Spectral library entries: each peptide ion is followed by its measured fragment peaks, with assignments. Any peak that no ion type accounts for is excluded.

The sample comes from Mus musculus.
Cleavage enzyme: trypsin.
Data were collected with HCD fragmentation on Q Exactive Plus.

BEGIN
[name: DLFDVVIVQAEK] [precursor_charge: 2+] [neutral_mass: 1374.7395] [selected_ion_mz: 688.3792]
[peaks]
1147.636=119 = y10
1000.569=236 = y9
885.540=173 = y8
786.472=503 = y7
590.277=77 = b5
574.320=349 = y5
491.213=211 = b4
475.251=238 = y4
458.226=133 = y4-NH3
457.241=81 = y4-H2O
427.256=93 = internal DVVI
376.186=98 = b3
362.171=136 = internal FDV
347.193=161 = y3
341.219=70 = internal IVQ
314.171=146 = internal DVV
263.102=201 = internal FD
258.145=65 = y2-H2O
235.107=62 = internal FD-CO
229.118=512 = b2
228.134=87 = internal VQ
213.159=81 = internal VI
201.123=1000 = a2
147.113=128 = y1
129.102=118 = y1-H2O
120.081=612 = F immonium
101.071=69 = Q immonium
END
Chance of being right: 0.99

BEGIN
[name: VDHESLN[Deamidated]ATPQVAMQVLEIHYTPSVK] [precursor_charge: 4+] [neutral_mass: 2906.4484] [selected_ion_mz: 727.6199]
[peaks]
1285.709=237 = y11
1186.637=495 = y10
1073.565=338 = y9
968.429=564 = b9
950.419=493 = b9-H2O
944.516=242 = y8
867.377=586 = b8
857.961=264 = y15++
831.436=494 = y7
808.930=315 = y14++ iso1
808.429=260 = y14++
796.344=491 = b7
694.376=332 = y6
681.316=212 = b6
655.320=177 = internal PQVAMQ
647.349=240 = y17+++
531.313=230 = y5
481.205=253 = b4
430.266=556 = y4
396.223=185 = y10+++
352.160=205 = b3
331.144=198 = internal AMQ
325.186=361 = internal PQV
229.117=168 = internal LN[Deamidated]
226.118=1000 = internal PQ
201.123=264 = internal SL
END
Chance of being right: 0.99

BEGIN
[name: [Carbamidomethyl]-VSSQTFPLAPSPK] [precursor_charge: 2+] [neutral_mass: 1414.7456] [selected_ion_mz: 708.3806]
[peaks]
1259.660=126 = y12
1172.629=219 = y11
957.540=170 = y9
856.493=173 = y8
542.255=137 = b5-H2O
499.286=162 = y5
428.250=334 = y4
410.239=118 = y4-H2O
313.151=63 = b3-H2O
244.165=157 = y2
244.129=185 = b2
230.113=59 = internal QT
226.118=114 = b2-H2O
216.134=139 = a2
147.113=88 = y1
129.102=1000 = a1
120.081=77 = F immonium
101.071=144 = Q immonium
END
Chance of being right: 0.85

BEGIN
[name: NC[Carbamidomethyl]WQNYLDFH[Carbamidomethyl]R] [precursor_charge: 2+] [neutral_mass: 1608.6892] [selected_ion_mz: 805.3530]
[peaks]
1335.619=557 = y9
1149.541=656 = y8
1132.519=434 = y8-NH3
1021.483=1000 = y7
1004.454=203 = y7-NH3
907.440=511 = y6
744.377=602 = y5
668.319=144 = y9++
659.794=146 = y9-NH3++
631.294=544 = y4
516.266=987 = y3
461.158=390 = b3
369.199=255 = y2
275.080=990 = b2
258.053=139 = b2-NH3
247.085=178 = a2
175.119=647 = y1
159.091=655 = W immonium
136.075=241 = Y immonium
120.081=420 = F immonium
END
Chance of being right: 0.90